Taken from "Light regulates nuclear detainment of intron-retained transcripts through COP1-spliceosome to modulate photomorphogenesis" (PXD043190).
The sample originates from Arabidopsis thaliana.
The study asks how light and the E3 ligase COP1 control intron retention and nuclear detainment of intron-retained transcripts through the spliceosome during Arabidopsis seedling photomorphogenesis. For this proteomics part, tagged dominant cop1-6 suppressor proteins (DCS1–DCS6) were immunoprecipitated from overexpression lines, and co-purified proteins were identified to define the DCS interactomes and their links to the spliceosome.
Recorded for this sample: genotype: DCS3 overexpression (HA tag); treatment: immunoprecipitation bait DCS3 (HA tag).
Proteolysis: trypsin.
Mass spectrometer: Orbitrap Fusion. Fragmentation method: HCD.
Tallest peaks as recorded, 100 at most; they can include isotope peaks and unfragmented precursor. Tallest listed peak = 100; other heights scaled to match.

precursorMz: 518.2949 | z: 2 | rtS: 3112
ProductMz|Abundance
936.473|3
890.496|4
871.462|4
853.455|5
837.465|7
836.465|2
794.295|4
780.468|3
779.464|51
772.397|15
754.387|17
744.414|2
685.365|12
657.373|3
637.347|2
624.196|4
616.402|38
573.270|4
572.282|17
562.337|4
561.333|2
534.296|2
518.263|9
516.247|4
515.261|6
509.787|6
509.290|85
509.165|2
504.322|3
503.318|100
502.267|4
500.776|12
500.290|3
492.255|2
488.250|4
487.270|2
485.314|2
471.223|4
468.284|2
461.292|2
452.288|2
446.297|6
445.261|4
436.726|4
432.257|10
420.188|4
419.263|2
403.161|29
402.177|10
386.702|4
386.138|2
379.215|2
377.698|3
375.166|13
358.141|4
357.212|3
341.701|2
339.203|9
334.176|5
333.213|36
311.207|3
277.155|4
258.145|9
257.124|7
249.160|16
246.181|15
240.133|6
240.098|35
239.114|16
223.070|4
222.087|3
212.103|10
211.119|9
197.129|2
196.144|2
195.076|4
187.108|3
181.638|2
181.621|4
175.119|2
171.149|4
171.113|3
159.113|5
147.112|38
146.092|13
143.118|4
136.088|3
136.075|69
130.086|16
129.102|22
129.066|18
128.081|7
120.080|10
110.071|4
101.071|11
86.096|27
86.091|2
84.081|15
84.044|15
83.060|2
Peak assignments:
147.112: y1 +K
246.181: y2 +V
333.213: y3 +S
446.297: y4 +I
503.318: y5 +G
616.402: y6 +I
779.464: y7 +Y
257.124: b2 +QQ
420.188: b3 +Y
129.102: y1-18
130.086: y1-17
890.496: y8-17
445.261: y8-18^2
239.114: b2-18
240.098: b2-17
402.177: b3-18
403.161: b3-17
515.261: b4-18
516.247: b4-17
572.282: b5-18
573.270: b5-17
685.365: b6-18
772.397: b7-18
871.462: b8-18
101.071: a1
509.290: precursor-18^2
143.118: int IG-28
159.113: int SV-28
171.113: int IG
187.108: int SV
240.133: int GIS-18
249.160: int YI-28
258.145: int GIS
277.155: int YI
334.176: int YIG
357.212: int GISV
84.044: imm. Q-17
84.081: imm. K-17
86.096: imm. L/I
136.075: imm. Y
504.322: y5 iso1
509.787: precursor-18^2 iso1
780.468: y7 iso1
Peptide call: QQYIGISVK
Probability correct: 0.99
Also possible: none close
Modifications: none | Formula: C47H78N12O14 | Calculated monoisotopic mass: 1034.5760 Da | Precursor mass error: -0.8 ppm | Explained intensity: 75% | Backbone bonds with an ion: 7 of 8